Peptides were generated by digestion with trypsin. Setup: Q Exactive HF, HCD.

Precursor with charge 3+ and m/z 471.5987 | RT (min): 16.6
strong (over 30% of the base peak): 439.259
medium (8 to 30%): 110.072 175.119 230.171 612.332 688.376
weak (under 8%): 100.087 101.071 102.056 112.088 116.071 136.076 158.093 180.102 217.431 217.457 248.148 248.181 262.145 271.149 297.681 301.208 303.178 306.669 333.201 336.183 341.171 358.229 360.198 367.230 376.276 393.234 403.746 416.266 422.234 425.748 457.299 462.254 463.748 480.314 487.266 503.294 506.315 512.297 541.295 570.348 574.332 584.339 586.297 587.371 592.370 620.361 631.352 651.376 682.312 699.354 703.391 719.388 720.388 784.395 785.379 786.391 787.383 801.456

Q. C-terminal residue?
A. R = arginine.

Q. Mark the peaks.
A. 175.12 y1; 688.38 y8; 110.07 immonium H; 230.17 cleaved tag; 612.33 b4; 158.09 y1-NH3; 262.15 b3-H2O++; 503.29 y5; 112.09 immonium R-NH3; 367.23 b1; 541.30 b3; 303.18 y3; 271.15 b3++; 584.34 a4; 631.35 y7; 306.67 b4++; 574.33 y6; 416.27 y4; 801.46 y9

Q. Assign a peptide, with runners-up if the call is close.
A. (tmt)-HSSALGGASLGAR (0.99)

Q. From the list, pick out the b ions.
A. b1, b3 and b4.

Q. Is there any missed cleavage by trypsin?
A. No missed sites.

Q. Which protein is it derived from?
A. N-acetyl-D-glucosamine kinase (Nagk, P81799), residues 309 to 321; the same sequence is also encoded elsewhere (other genes: 1).

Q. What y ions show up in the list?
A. y1, y3, y4, y5, y6, y7, y8 and y9.